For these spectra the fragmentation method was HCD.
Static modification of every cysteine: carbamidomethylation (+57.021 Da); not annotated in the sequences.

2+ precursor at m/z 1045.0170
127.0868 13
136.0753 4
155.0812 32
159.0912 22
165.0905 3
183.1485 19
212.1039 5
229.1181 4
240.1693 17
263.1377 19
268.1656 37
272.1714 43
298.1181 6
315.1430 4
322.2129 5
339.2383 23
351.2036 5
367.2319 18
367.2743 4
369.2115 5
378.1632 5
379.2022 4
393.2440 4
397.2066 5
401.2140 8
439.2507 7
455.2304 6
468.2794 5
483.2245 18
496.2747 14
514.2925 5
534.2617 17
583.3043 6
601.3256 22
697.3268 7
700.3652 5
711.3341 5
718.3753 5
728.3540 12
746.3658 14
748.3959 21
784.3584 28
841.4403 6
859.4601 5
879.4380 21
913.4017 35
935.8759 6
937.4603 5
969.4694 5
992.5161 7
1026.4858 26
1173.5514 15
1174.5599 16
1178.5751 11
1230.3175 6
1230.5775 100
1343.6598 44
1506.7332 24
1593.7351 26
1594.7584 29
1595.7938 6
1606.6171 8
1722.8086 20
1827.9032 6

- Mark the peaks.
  [(263.14, "y2 +PF"), (378.16, "y3 +D"), (534.26, "y4 +R"), (697.33, "y5 +Y"), (784.36, "y6 +S"), (913.40, "y7 +E"), (1026.49, "y8 +I"), (1173.55, "y9 +F"), (1230.58, "y10 +G"), (1343.66, "y11 +I"), (1506.73, "y12 +Y"), (1593.74, "y13 +S"), (1722.81, "y14 +E"), (155.08, "b2 +GP"), (268.17, "b3 +I"), (367.23, "b4 +V"), (496.27, "b5 +E"), (583.30, "b6 +S"), (746.37, "b7 +Y"), (859.46, "b8 +I"), (728.35, "b7-H2O"), (841.44, "b8-H2O"), (127.09, "a2"), (240.17, "a3"), (339.24, "a4"), (468.28, "a5"), (718.38, "a7"), (229.12, "int(VE)"), (439.25, "int(PIVE)"), (136.08, "imm(Y)"), (1174.56, "y9+i")]

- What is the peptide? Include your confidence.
  1) GPIVESYIGFIESYRDPF (confidence 99%)

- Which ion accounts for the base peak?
  That peak, m/z 1230.5775, is y10: the last 10 residues (GFIESYRDPF), charge 1+.

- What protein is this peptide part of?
  Dipeptidyl peptidase 3 (DPP3, Q9NY33), residues 305 to 322.

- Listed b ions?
  b2, b3, b4, b5, b6, b7 and b8.